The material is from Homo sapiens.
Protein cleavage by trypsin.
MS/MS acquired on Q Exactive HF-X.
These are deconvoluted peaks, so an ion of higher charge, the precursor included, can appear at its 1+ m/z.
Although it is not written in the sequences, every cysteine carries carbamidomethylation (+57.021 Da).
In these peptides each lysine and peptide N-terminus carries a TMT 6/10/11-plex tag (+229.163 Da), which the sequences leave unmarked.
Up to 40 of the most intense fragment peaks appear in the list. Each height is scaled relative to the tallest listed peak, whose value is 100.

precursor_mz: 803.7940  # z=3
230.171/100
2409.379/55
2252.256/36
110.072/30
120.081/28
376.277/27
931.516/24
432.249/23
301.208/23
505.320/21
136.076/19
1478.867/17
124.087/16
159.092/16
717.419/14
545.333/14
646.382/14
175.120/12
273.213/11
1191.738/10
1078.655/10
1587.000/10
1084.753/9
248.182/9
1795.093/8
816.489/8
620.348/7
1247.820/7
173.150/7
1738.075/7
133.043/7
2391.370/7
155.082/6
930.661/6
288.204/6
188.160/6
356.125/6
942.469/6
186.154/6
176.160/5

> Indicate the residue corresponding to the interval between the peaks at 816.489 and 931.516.
The distance between the peaks is 115.027, which fits the residue mass of aspartate (D), 115.027.

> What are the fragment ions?
376.277	y1 +K
505.320	y2 +E
620.348	y3 +D
1078.655	y5 +TK
1191.738	y6 +L
1478.867	y8 +WT
301.208	b1 +A
432.249	b2 +M
545.333	b3 +L
646.382	b4 +T
717.419	b5 +A
816.489	b6 +V
931.516	b7 +D
273.213	a1
2409.379	p
159.092	immonium W
230.171	cleaved tag

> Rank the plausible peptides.
AMLTAVDWTLTKDEK (prob. 99%)

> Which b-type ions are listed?
b1, b2, b3, b4, b5, b6 and b7.

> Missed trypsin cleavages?
1 found, after K12.

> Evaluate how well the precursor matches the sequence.
m/z (calc) = 803.7937; error = +0.3 ppm.

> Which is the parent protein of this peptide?
Endoplasmic reticulum transmembrane helix translocase (ATP13A1, Q9HD20), residues 593 to 607.